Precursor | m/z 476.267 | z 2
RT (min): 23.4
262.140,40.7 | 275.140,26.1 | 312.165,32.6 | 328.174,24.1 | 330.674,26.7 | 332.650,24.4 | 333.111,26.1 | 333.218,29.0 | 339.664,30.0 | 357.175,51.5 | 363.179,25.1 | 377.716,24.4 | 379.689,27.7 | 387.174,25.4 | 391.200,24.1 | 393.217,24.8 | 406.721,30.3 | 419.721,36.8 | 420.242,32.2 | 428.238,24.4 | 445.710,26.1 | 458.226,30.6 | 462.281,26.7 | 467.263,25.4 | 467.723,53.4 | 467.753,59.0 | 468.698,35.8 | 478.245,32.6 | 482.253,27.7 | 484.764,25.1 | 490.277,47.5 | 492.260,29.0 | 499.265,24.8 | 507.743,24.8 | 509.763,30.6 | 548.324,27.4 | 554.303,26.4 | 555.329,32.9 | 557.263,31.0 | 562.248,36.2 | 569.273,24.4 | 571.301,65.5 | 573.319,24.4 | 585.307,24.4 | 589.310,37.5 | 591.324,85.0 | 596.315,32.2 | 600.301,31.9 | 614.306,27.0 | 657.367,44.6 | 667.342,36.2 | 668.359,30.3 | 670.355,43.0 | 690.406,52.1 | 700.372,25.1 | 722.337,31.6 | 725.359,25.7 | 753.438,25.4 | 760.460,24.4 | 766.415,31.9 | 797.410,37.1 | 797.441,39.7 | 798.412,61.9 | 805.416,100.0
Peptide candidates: {"RGYITVDK": "95%"}
Calculated mass: 950.5185 Da
Intensity explained: 19%
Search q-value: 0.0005
Measured neutral mass: 950.519 Da
Order taken from the database: R1-I4
Peak identities: [(805.416, "b7"), (591.324, "b5"), (467.753, "precursor-NH3++"), (490.277, "b4"), (262.140, "y2"), (462.281, "a4"), (467.263, "precursor-H2O++"), (573.319, "b5-H2O")]

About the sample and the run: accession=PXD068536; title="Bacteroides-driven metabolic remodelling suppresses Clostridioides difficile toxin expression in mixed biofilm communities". The sample originates from Phocaeicola dorei CL02T00C15. Conditions of this sample: strain: CL02T00C15; medium: SAB+ broth. Digested with trypsin. Spectra were acquired on timsTOF Pro.